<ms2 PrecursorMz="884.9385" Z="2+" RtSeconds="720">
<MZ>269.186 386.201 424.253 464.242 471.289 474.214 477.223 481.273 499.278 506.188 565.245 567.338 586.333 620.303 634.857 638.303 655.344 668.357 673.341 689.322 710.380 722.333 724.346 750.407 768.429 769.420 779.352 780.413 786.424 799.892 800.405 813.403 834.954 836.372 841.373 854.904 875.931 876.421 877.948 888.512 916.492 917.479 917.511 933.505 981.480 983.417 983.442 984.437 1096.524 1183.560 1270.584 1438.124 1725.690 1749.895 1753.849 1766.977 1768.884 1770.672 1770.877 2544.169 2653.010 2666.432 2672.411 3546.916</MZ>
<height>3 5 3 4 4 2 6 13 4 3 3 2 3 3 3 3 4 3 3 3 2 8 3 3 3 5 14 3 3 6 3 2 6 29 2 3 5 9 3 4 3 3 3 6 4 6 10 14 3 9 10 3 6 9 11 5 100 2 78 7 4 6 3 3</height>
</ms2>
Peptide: LGNTISSLFGGGTSSD(+57.02)AK
Estimated probability: 0.65
Other possibilities: none found
Marked peaks:
y4	477.223
y7	722.333
y8	779.352
y9	836.372
y10	983.442
y11	1096.524
y12	1183.560
y13	1270.584
y16^2	799.892
b4	386.201
b5	499.278
b7	673.341
b8	786.424
b9	933.505
b5-H2O	481.273
b7-H2O	655.344
b8-H2O	768.429
b8-NH3	769.420
b9-NH3	916.492
a5	471.289
parent-H2O^2	875.931
parent-NH3^2	876.421

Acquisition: Organism: Mus musculus. Protein cleavage by trypsin. Measurements were performed with timsTOF Pro as the instrument.